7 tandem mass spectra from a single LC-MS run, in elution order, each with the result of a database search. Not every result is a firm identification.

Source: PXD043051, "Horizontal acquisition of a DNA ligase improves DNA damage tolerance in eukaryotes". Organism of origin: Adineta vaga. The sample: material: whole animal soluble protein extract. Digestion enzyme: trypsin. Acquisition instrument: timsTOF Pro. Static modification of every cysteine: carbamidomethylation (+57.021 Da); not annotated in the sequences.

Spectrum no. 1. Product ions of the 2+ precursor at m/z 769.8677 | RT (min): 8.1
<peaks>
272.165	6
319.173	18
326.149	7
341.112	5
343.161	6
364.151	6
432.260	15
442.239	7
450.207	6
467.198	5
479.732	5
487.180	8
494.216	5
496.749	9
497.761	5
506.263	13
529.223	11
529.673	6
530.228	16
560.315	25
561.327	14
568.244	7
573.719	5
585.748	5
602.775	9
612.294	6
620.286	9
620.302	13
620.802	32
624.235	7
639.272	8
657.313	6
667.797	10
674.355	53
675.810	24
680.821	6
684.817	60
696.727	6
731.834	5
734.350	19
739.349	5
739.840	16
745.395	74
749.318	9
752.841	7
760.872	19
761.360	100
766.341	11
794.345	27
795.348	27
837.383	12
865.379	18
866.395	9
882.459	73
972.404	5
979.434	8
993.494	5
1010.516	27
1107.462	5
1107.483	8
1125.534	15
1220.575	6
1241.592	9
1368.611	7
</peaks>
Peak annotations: -
Sequences that fit: no peptide assigned

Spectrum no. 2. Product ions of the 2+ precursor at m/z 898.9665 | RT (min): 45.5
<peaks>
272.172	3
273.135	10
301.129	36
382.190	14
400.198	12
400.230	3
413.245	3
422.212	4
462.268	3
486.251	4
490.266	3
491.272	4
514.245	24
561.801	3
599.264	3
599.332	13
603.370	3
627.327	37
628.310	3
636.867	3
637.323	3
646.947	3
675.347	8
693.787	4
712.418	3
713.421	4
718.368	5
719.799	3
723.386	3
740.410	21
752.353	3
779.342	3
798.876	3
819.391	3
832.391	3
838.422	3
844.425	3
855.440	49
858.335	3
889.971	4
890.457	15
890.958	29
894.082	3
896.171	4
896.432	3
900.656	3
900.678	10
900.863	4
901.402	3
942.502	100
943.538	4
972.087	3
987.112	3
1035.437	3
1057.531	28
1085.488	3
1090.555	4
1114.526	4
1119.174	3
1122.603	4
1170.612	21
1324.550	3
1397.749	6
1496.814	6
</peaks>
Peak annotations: y7 = 675.347, y10 +PGI = 942.502, y11 +D = 1057.531, y12 +I = 1170.612, y14 +NI = 1397.749, y15 +V = 1496.814, b2 +HY = 301.129, b3 +V = 400.198, b4 +N = 514.245, b5 +I = 627.327, b6 +I = 740.410, b7 +D = 855.440, b10 +PGI = 1122.603, b10^2+ = 561.801, b3-H2O = 382.190, b6-NH3 = 723.386, b7-NH3 = 838.422, a2 = 273.135, a4 = 486.251, a5 = 599.332, a6 = 712.418, prec-H2O^2+ = 889.971, prec-NH3^2+ = 890.457, prec-NH3^2+ isotope = 890.958
Sequences that fit:
  HYVNIIDPGISSIQSPG: 0.90

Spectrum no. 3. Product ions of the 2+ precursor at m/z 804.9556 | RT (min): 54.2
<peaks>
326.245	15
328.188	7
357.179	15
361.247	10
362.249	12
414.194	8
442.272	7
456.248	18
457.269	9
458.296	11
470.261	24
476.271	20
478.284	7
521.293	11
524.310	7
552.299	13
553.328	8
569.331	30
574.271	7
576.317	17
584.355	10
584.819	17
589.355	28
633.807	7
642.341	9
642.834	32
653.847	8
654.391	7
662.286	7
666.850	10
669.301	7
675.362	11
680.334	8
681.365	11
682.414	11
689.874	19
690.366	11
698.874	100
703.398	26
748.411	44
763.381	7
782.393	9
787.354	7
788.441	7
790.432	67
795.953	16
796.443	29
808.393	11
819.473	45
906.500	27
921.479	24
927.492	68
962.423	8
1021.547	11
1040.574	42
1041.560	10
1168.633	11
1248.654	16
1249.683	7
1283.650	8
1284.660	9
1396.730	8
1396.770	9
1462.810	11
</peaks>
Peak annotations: y3 +TLK = 361.247, y5 +VE = 589.355, y6 +N = 703.398, y7 +S = 790.432, y8 +H = 927.492, y9 +L = 1040.574, y10 +Q = 1168.633, y10^2+ = 584.819, y13^2+ +ALE(+14.02) = 748.411, b5 = 569.331, b6 +L = 682.414, b7 +H = 819.473, b8 +S = 906.500, b11 +NVE = 1248.654, b12^2+ +T = 675.362, b5-NH3 = 552.299, b12-NH3^2+ = 666.850, prec-H2O^2+ = 795.953, prec-NH3^2+ = 796.443, int ALE(+14.02) = 328.188, int ALE(+14.02)Q = 456.248
Sequences that fit:
  IALE(+14.02)QLHSNVETLK: 0.85
  another sequence or form: 0.15

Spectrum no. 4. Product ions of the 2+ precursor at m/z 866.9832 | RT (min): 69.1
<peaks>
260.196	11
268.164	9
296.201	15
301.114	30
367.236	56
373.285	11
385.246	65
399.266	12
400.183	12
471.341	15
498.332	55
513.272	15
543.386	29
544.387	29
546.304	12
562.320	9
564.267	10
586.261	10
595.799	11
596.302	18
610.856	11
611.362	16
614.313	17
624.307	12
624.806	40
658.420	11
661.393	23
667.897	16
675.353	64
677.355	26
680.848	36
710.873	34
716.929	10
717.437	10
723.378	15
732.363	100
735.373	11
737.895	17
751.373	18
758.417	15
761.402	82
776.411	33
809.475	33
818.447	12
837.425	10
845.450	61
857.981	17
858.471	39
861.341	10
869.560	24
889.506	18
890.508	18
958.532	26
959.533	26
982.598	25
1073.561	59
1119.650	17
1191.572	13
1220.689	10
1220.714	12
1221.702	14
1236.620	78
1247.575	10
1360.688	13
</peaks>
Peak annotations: -
Sequences that fit: unknown

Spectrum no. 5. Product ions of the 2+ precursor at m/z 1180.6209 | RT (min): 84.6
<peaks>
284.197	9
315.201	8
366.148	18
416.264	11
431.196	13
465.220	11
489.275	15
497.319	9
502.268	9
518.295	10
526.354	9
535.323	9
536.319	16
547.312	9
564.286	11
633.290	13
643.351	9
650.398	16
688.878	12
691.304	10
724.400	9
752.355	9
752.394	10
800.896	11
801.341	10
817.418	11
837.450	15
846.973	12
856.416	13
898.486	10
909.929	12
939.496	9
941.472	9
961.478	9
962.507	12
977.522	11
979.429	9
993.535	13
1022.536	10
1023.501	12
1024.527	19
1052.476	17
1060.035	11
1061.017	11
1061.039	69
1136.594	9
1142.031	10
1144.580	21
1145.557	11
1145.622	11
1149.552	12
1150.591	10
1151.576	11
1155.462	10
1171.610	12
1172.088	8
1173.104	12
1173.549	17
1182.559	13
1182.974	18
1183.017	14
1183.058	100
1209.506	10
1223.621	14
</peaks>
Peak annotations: y7 = 837.450, y16^2+ = 898.486, y20^2+ = 1136.594, b3 +SMF = 366.148, b4 +V = 465.220, b5 +V = 564.286, y17-NH3^2+ = 939.496, prec-NH3^2+ = 1171.610
Sequences that fit:
  SMFVVSKPEFGLVTGDILTYR as its M+1 isotope: 0.50
  another sequence or form: 0.50

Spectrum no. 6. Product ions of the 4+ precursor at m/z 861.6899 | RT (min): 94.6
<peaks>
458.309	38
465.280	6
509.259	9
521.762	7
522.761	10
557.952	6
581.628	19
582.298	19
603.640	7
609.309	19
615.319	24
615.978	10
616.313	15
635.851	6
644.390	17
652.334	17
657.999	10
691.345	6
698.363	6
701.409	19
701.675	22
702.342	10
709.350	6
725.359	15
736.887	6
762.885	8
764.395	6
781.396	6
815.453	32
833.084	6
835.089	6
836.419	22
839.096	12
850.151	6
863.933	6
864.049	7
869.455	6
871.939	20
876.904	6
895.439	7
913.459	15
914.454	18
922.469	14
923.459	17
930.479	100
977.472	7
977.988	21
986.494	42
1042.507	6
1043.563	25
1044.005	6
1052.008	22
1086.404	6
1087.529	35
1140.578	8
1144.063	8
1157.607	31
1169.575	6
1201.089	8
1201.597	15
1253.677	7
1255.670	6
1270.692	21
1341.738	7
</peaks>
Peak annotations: y4 = 458.309, y5 +W = 644.390, y6 +G = 701.409, y7 +N = 815.453, y8 +D = 930.479, y9 +I = 1043.563, y10 +N = 1157.607, y11 +L = 1270.692, y11^2+ = 635.851, y12 +A = 1341.738, y13^2+ +M = 736.887, b4 = 465.280, b11 = 1253.677, b13^2+ +QE(+14.02) = 762.885, b14^2+ +F = 836.419, b14^3+ = 557.952, b15^2+ +A = 871.939, b15^3+ = 581.628, b16^2+ +T = 922.469, b16^3+ = 615.319, b17^2+ +Q = 986.494, b17^3+ = 657.999, b18^2+ +M = 1052.008, b18^3+ = 701.675, b19^2+ +A = 1087.529, b19^3+ = 725.359, b20^2+ +L = 1144.063, b21^2+ +N = 1201.089, y8-NH3 = 913.459, y10-NH3 = 1140.578, b17-NH3^2+ = 977.988, b21^2+ isotope = 1201.597
Sequences that fit:
  HTILGTQNFKP(+15.99)QE(+14.02)FATQMALNIDNGWGIIR: 0.35
  H(+15.99)TILGTQNFKPQE(+14.02)FATQMALNIDNGWGIIR: 0.05
  another sequence or form: 0.60

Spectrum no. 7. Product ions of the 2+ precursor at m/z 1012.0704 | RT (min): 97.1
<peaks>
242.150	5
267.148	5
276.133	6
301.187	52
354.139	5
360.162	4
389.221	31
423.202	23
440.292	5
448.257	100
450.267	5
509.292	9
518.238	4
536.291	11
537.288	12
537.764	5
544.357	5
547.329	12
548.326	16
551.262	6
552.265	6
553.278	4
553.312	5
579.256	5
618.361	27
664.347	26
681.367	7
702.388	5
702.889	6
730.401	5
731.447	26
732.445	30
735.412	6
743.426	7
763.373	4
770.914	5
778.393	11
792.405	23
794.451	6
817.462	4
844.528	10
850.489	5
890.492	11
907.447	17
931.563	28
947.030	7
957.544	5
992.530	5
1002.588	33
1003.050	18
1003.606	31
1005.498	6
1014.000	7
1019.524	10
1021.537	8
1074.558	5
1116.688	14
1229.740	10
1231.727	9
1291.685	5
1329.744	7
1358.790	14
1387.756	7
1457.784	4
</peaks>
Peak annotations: y3 +PGK = 301.187, y4 +F = 448.257, y5 +V = 547.329, y6 +A = 618.361, y7 +L = 731.447, y8 +I = 844.528, y9 +S = 931.563, y10 +A = 1002.588, y12 +NL = 1229.740, y14^2+ +QQ = 743.426, y16^2+ +FF = 890.492, b2 +LQ = 242.150, b3 +F = 389.221, b4 +F = 536.291, b5 +Q = 664.347, b6 +Q = 792.405, b8 +NL = 1019.524, b13-NH3 = 1457.784, int QF = 276.133, int QFF = 423.202, int FQQN = 518.238, int QFFQ = 551.262, int QFFQ isotope = 552.265, y7 isotope = 732.445
Sequences that fit:
  LQFFQQNLASILAVFPGK as its M+2 isotope: 0.99